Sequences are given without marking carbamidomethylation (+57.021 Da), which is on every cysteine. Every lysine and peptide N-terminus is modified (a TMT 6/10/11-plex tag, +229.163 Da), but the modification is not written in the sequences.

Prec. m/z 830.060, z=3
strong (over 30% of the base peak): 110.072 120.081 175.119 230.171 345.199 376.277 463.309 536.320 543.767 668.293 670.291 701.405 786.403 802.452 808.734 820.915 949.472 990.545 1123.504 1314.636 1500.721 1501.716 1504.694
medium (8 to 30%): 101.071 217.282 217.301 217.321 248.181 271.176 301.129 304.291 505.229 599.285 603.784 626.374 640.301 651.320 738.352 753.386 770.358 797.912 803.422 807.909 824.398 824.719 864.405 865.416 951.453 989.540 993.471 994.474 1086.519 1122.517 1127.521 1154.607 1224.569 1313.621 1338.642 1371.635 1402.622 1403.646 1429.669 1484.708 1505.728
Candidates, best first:
  EYEM[Oxidation]ESLFQHYCYSK [99%]
Calculated mass: 2487.1492 Da | Explained intensity: 31% | Residues the ladder does not order: E1-E3, M4-L7, F8-Q9
Annotation: 101.071 imm Q, 110.072 imm H, 120.081 imm F, 230.171 whole tag, 376.277 y1, 463.309 y2, 543.767 y6(2+), 599.285 y7-17(2+), 626.374 y3, 651.320 b3, 770.358 b10(2+), 786.403 y4, 949.472 y5, 1086.519 y6, 1127.521 b7, 1338.642 b9-64

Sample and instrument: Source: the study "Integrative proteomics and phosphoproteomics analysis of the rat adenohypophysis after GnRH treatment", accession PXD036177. Sample origin: Rattus norvegicus. Sample details: material: adenohypophysis; multiplexed conditions: negative control and GnRH (gonadorelin) treated. The peptides result from digestion with trypsin. Data were collected with HCD fragmentation on Q Exactive HF.